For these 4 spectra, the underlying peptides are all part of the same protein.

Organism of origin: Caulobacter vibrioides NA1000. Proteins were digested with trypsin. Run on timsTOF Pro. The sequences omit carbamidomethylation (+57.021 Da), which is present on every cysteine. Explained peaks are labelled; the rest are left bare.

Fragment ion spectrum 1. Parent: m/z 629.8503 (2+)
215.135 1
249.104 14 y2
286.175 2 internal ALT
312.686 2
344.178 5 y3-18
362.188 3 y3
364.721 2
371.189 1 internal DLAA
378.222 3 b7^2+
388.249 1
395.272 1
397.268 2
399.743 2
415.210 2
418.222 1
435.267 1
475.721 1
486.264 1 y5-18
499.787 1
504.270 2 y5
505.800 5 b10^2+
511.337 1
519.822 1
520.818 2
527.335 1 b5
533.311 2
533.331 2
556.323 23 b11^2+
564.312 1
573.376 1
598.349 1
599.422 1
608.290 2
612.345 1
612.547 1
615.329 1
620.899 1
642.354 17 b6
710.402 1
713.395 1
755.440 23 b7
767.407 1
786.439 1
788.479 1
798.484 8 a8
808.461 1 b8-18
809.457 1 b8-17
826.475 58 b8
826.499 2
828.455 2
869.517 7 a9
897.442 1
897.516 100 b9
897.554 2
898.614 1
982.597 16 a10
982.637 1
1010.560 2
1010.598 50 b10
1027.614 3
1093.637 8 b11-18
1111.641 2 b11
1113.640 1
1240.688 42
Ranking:
- RLGLSDLAALTE [99%]

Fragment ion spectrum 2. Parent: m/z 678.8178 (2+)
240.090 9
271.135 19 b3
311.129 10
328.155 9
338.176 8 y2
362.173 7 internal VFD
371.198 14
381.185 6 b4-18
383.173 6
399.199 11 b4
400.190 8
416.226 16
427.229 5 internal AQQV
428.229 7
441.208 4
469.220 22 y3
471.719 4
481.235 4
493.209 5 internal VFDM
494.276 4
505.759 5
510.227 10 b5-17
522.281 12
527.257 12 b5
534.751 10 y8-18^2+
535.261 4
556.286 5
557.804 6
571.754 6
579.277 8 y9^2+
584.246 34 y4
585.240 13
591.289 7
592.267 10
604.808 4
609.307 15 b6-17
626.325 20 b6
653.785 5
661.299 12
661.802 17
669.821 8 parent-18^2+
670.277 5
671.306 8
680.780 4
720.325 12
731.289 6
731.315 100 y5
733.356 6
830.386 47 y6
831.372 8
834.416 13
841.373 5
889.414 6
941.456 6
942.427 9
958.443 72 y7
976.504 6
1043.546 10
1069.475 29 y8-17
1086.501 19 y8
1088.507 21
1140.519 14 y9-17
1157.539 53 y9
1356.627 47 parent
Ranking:
- AQAQQVFDMYR [99%]

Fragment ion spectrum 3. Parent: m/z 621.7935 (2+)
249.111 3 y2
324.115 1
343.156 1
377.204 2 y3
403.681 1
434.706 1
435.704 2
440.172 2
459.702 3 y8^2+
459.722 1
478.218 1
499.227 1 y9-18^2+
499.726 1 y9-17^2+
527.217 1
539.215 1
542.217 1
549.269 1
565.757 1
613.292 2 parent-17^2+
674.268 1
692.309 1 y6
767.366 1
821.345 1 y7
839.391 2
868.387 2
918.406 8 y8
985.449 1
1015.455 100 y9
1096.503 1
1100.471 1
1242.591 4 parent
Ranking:
- GGLPPEDAEKTE [99%]

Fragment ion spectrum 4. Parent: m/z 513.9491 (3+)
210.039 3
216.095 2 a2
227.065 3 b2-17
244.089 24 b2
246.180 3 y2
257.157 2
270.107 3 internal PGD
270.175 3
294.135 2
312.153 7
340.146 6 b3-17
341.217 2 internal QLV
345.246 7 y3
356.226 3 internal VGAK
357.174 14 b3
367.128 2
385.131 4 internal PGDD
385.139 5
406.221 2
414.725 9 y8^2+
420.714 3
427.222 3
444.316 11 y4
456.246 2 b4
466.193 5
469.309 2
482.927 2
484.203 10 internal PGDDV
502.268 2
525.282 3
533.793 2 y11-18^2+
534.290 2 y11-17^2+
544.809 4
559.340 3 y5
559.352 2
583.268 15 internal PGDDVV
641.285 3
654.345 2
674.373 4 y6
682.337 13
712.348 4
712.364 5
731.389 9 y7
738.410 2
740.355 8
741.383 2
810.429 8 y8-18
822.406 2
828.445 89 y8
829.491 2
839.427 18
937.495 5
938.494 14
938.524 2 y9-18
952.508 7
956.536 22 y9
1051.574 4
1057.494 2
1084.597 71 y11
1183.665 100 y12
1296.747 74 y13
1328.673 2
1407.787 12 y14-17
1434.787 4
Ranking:
- DQLVGAKPGDDVVVK [99%]

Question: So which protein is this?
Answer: Trigger factor (tig, B8GX17).

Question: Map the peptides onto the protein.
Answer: DQLVGAKPGDDVVVK (208-222), RLGLSDLAALTE (263-274), GGLPPEDAEKTE (331-342), AQAQQVFDMYR (392-402).

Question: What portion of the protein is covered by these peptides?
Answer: 50 of 452 residues, which is 11%.